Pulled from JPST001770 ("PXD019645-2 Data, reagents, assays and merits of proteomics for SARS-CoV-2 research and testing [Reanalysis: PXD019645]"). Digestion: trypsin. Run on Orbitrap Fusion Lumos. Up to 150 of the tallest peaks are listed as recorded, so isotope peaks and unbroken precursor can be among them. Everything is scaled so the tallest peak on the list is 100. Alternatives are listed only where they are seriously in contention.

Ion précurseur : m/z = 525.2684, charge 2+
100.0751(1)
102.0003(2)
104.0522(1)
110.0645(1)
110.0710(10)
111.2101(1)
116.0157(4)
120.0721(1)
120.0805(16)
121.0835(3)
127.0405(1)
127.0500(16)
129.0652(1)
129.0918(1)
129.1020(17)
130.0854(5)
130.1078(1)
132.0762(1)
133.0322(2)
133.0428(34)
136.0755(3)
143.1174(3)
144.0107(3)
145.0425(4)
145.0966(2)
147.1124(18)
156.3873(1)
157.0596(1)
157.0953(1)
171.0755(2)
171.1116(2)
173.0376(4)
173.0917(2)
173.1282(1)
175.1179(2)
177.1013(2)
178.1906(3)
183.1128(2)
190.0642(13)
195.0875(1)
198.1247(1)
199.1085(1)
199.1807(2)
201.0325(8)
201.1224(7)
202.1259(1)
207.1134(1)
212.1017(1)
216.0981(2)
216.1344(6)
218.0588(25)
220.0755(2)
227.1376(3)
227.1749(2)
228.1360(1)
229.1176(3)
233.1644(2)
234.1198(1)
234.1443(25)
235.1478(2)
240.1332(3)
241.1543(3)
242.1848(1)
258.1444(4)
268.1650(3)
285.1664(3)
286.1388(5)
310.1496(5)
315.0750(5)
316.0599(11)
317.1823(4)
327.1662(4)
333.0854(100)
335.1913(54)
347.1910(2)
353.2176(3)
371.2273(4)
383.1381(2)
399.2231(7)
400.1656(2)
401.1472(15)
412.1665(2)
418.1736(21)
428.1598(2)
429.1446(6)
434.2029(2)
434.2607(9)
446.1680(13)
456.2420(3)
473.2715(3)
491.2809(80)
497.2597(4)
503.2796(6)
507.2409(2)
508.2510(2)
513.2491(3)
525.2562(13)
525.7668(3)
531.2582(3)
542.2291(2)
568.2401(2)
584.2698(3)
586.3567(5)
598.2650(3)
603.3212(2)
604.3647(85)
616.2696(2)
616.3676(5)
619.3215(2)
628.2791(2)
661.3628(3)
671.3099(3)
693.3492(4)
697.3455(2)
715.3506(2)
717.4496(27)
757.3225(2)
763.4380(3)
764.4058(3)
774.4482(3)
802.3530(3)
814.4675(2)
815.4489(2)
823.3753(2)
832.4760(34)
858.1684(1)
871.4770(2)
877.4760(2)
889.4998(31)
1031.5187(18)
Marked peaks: b3 333.0854, y6 604.3647, y5 491.2809, y3 335.1913, a1 133.0428, y8 832.4760, y9 889.4998, y7 717.4496, y2 234.1443, b2 218.0588, a4 418.1736, y1 147.1124, y1-H2O 129.1020, b4 446.1680, a2 190.0642, y4 434.2607, int. VT 201.1224, int. GDIL 399.2231, y2-H2O 216.1344, b3-H2O 315.0750, y1-NH3 130.0854, int. GDI 286.1388, y6-H2O 586.3567, int. GVT 258.1444, y3-H2O 317.1823, int. LGVT 371.2273, int. GVT-H2O 240.1332, int. DI 229.1176, b6-H2O 598.2650, y5-H2O 473.2715, int. LG-CO 143.1174, int. IL 227.1749, int. VT-H2O 183.1128, int. LG 171.1116, y8-H2O 814.4675, b6 616.2696, y2 13C 235.1478, b4-H2O 428.1598, y8-NH3 815.4489, int. IL-CO 199.1807, int. GV 157.0953, int. VT-CO 173.1282, int. VT 13C 202.1259
Peptide candidates:
#1 C[Carbamidomethyl]GDILGVTSK (high)
PTMs: carbamidomethylation on C1
Precursor neutral mass: 1048.522 Da